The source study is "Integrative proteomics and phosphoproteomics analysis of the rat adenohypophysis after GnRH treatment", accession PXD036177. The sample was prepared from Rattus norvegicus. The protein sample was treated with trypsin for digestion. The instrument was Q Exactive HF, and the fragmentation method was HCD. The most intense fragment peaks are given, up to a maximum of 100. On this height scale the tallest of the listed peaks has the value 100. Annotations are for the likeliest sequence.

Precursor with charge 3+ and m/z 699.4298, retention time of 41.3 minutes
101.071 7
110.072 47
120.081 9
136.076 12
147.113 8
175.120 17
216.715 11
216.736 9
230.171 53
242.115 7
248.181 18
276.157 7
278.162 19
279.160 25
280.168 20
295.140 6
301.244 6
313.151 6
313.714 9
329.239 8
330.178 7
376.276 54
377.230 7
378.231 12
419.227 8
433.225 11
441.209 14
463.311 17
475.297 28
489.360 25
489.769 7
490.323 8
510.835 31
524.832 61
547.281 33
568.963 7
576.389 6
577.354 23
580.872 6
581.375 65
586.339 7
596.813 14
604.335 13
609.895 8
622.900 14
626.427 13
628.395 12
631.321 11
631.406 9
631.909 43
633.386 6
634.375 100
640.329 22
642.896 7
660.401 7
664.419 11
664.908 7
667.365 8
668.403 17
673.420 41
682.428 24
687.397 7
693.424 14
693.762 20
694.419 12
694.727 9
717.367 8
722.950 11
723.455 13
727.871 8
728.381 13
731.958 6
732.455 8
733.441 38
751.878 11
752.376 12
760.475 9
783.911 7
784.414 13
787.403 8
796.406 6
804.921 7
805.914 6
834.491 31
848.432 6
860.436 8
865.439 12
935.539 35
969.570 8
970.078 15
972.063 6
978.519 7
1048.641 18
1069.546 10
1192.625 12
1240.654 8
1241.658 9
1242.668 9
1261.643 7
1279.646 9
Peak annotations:
376.276 y1 +K(tmt)
490.323 y2 +N
577.354 y3 +S
634.375 y4 +G
733.441 y5 +V
834.491 y6 +T
935.539 y7 +T
475.297 b4^2
524.832 b5^2 +V
581.375 b6^2 +L
682.428 b8^2 +TT
731.958 b9^2 +V
760.475 b10^2 +G
622.900 b7-H2O^2
673.420 b8-H2O^2
722.950 b9-H2O^2
723.455 b9-NH3^2
693.424 prec-H2O^3
693.762 prec-NH3^3
1048.641 prec^2
120.081 Imm-F
230.171 intact tag
732.455 b9^2+i
Candidate peptides: {"(tmt)-K(tmt)FTNVLTTVGSNK(tmt)": "confident, 99%"}
Mods: a TMT 6/10/11-plex tag on the N-terminus, a TMT 6/10/11-plex tag on K1 and a TMT 6/10/11-plex tag on K13; Precursor mass error: +3.1 ppm; Explained intensity: 43%; Stretches of unproven order: K1-N4